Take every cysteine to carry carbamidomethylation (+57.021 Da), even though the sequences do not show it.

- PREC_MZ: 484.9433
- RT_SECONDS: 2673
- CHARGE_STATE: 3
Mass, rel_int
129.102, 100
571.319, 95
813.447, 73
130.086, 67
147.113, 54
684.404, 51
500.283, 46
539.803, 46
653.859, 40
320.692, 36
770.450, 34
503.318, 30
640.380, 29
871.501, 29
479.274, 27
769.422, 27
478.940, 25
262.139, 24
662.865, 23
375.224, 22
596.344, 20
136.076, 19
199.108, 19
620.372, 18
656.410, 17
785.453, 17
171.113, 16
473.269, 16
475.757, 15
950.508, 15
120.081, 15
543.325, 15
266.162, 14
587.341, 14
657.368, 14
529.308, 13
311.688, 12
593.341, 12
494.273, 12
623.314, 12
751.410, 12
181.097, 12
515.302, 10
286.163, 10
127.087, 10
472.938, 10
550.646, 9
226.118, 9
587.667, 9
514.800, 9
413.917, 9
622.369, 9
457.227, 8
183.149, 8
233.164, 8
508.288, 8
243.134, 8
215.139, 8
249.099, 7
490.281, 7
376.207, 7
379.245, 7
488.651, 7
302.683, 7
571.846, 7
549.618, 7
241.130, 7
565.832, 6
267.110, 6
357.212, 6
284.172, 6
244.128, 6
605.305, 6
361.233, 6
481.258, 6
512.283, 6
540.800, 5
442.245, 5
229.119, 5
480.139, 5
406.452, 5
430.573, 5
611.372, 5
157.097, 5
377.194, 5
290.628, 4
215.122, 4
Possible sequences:
1) TRLEALEHKLDK (prob. 99%)
Mods: none
Chemical formula: C63H109N19O20
Theoretical neutral mass: 1451.8096 Da
Species: Trichoplusia ni
Measured neutral mass: 1451.808 Da
Assignments: y1-H2O at 129.102, y1-NH3 at 130.086, y1 at 147.113, int. LE-CO at 215.139, int. LD at 229.119, b2-NH3 at 241.130, int. LE at 243.134, y2-H2O at 244.128, int. EH-H2O at 249.099, y2 at 262.139, int. HK at 266.162, int. EH at 267.110, b5++ at 286.163, y5-H2O++ at 311.688, y5++ at 320.692, y3-H2O at 357.212, y3 at 375.224, y6-H2O++ at 376.207, int. HKL at 379.245, b8++ at 475.757, precursor-H2O+++ at 478.940, precursor-H2O+++ iso1 at 479.274, int. HKLD at 494.273, b4 at 500.283, y4 at 503.318, int. LEHK at 508.288, b9++ at 539.803, a5 at 543.325, b5 at 571.319, b10-H2O++ at 587.341, b10++ at 596.344, y5-H2O at 622.369, y5 at 640.380, b11++ at 653.859, a6 at 656.410, b6 at 684.404, y6-H2O at 751.410, y6 at 769.422, a7 at 785.453, b7 at 813.447, b8 at 950.508

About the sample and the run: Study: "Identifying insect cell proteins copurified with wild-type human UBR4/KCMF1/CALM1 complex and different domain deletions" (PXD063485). The specimen is from Trichoplusia ni. Recorded for this sample: strain: High Five cells; material: purified recombinant human UBR4/KCMF1/CALM1 complex with copurified insect proteins; extract: HisTrap affinity and size-exclusion purification. Protease used: trypsin. Fragmentation was carried out by HCD, with Orbitrap Exploris 480 as the instrument.